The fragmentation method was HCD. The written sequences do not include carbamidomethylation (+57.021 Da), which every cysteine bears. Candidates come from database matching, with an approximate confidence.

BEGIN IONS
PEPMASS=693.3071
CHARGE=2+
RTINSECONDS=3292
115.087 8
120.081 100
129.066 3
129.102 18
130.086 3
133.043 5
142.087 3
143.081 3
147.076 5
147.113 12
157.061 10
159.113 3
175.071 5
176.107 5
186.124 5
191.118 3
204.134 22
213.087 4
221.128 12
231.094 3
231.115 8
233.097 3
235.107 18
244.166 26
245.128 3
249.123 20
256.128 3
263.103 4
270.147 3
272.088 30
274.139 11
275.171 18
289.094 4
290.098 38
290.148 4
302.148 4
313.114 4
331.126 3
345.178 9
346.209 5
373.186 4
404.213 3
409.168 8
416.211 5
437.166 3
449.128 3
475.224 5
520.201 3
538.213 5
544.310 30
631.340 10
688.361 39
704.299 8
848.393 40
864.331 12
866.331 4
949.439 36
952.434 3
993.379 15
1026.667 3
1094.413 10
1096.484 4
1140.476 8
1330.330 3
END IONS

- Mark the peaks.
  147.11 (y1); 204.13 (y2); 275.17 (y3); 346.21 (y4); 544.31 (y6); 631.34 (y7); 688.36 (y8); 848.39 (y9); 949.44 (y10); 475.22 (y10++); 175.07 (b2); 290.10 (b3); 437.17 (b4); 538.21 (b5); 129.10 (y1-H2O); 130.09 (y1-NH3); 186.12 (y2-H2O); 157.06 (b2-H2O); 272.09 (b3-H2O); 520.20 (b5-H2O); 147.08 (a2); 409.17 (a4); 115.09 (internal-AA-CO); 129.07 (internal-AG); 143.08 (internal-AA); 221.13 (internal-FT-CO); 231.12 (internal-FT-H2O); 235.11 (internal-DF-CO); 249.12 (internal-FT); 263.10 (internal-DF); 270.15 (internal-PTA); 120.08 (immonium F); 133.04 (immonium C(cam))

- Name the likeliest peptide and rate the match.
  SSDFTCGSPTAAGK, almost certain

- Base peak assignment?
  The peak at m/z 120.081 is assigned to immonium F, which represents the immonium ion of phenylalanine.

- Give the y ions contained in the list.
  y1, y2, y3, y4, y6, y7, y8, y9 and y10.